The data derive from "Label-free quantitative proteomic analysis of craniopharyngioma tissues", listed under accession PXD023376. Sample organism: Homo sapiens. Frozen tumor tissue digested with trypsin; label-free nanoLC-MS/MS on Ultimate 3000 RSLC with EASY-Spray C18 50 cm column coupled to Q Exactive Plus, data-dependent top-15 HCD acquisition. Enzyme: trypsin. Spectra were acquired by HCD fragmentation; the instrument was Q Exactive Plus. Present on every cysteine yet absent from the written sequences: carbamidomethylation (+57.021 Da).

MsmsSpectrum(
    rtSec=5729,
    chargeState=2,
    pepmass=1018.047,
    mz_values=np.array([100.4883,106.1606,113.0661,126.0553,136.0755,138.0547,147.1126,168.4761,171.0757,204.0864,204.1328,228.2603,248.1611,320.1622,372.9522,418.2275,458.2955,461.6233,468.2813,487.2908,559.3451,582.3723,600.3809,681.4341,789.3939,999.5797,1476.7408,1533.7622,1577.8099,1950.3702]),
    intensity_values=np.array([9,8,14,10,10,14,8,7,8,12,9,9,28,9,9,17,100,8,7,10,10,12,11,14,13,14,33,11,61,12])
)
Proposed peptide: LREQYGLGPYEAVTPLTK - toss-up, 60%; else none of these - toss-up, 40%
Identified fragments: 136.0755 Imm-Y, 147.1126 y1, 248.1611 y2, 458.2955 y4, 559.3451 y5, 789.3939 b14(2+), 1476.7408 b13, 1577.8099 b14